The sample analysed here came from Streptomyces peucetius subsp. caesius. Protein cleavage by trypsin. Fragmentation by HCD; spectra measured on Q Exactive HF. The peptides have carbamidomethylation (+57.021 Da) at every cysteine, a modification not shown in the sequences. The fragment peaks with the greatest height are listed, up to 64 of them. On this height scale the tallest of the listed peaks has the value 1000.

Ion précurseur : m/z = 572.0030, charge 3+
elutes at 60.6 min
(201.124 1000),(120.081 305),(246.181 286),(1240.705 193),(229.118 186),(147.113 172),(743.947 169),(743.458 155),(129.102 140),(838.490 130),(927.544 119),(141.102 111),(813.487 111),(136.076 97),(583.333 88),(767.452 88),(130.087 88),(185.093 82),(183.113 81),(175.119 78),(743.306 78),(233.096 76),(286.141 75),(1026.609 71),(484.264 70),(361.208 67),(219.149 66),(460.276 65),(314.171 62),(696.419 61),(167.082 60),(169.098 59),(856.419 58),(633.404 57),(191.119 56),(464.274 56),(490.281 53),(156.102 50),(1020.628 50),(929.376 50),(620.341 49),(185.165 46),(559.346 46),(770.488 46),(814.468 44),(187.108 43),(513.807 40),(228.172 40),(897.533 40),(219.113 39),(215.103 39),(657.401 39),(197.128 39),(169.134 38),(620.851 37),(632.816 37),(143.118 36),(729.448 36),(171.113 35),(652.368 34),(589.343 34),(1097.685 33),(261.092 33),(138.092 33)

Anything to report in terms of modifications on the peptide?
No, none to report.

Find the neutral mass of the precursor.
The neutral mass is 1712.987 Da, from (m/z − 1.00728) × 3.

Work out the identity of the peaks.
y1 +K = 147.113, y2 +V = 246.181, y3 +D = 361.208, y4 +V = 460.276, y5 +V = 559.346, y7 +GL = 729.448, y9 +PA = 897.533, y12++ +LRV = 633.404, b2 +DL = 229.118, b3 +G = 286.141, y1-H2O = 129.102, y1-NH3 = 130.087, y2-H2O = 228.172, a2 = 201.124, VVD internal = 314.171, GYLR internal = 490.281, imm Y = 136.076

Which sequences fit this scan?
DLGYLRVPAGLVVDVK (near certain)

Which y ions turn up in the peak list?
y1, y2, y3, y4, y5, y7, y9 and y12.

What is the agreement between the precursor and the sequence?
Calculation gives m/z 572.0014, hence an error of +2.7 ppm.

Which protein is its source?
Ribonuclease J (rnj, A0ABY6IG02), residues 278 to 293.

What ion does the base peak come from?
Peak at m/z 201.124, assigned a2: the first 2 residues (DL), charge 1+, minus CO.